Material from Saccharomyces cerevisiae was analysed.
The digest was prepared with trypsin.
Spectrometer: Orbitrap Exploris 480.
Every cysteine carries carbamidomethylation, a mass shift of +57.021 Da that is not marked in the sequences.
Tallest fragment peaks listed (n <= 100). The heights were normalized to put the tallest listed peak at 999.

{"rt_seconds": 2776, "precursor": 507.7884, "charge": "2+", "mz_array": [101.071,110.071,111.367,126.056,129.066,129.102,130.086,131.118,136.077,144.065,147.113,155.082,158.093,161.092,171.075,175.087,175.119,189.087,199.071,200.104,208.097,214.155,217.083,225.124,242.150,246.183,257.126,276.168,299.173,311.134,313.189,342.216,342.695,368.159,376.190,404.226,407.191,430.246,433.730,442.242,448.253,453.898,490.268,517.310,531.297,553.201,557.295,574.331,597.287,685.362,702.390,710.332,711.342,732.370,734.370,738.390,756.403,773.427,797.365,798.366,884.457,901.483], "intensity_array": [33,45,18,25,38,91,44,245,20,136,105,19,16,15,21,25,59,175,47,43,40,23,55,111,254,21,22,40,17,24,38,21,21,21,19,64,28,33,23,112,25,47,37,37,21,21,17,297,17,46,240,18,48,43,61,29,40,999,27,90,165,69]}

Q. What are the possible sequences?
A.
#1 LQAQGLQTR (prob. 0.99)

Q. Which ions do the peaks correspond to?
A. Imm-Q (101.071); y(1)-NH3+ (158.093); y(1)+ (175.119); int. QA (200.104); a(2)+ (214.155); b(2)-NH3+ (225.124); b(2)+ (242.150); int. AQG (257.126); y(2)+ (276.168); int. QGL (299.173); b(3)+ (313.189); y(6)-H2O++ (342.695); y(3)+ (404.226); y(8)-H2O++ (442.242); y(4)+ (517.310); y(5)+ (574.331); y(6)-NH3+ (685.362); y(6)+ (702.390); y(7)-NH3+ (756.403); y(7)+ (773.427); y(8)-NH3+ (884.457); y(8)+ (901.483)

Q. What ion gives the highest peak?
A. That's y(7)+ at m/z 773.427, in other words the last 7 residues (AQGLQTR), charge 1+.

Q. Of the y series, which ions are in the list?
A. y1, y2, y3, y4, y5, y6, y7 and y8.

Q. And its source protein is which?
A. Mitochondrial nicotinamide adenine dinucleotide transporter 1 (YIA6, P40556), residues 105 to 113.